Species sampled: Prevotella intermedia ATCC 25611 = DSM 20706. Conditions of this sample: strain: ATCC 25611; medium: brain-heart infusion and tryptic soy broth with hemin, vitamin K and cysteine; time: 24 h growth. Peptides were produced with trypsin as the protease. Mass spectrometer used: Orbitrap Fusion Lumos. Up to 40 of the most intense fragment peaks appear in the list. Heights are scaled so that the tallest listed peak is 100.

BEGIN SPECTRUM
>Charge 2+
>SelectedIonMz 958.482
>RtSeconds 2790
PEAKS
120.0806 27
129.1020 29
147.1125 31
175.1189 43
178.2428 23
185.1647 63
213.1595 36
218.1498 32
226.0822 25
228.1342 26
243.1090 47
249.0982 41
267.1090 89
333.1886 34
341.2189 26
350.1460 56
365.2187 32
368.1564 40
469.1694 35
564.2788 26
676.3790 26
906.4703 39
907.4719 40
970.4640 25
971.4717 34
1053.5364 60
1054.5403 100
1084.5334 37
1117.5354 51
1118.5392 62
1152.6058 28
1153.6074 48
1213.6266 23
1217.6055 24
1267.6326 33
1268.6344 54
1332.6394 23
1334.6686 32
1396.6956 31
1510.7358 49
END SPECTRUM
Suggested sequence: EHTLTHLADYLEQFAK 90%
PTMs: none
Formula: C87H130N22O27
Theoretical neutral mass: 1914.9476 Da
Share of listed intensity explained: 30%
Bonds covered: 7 of 15
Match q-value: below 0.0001
Protein match: 4Fe-4S ferredoxin (CTM50_05260, A0A2D3NAU9)
Protein positions: 55-70
Organism: Prevotella intermedia
Observed mass: 1914.949 Da
Ions assigned: 147.1125: y1 +K, 218.1498: y2 +A, 365.2187: y3 +F, 1084.5334: y9, 1334.6686: y11 +HL, 267.1090: b2 +EH, 368.1564: b3 +T, 129.1020: y1-H2O, 249.0982: b2-H2O, 350.1460: b3-H2O, 564.2788: b5-H2O, 120.0806: immonium F
Another precursor seems to contribute: IVQNQDVFTEFM(ox)IASR/2 at m/z 957.47, with 175.1189: y1, 213.1595: b2, 333.1886: y3, 341.2189: b3, 970.4640: y8, 1117.5354: y9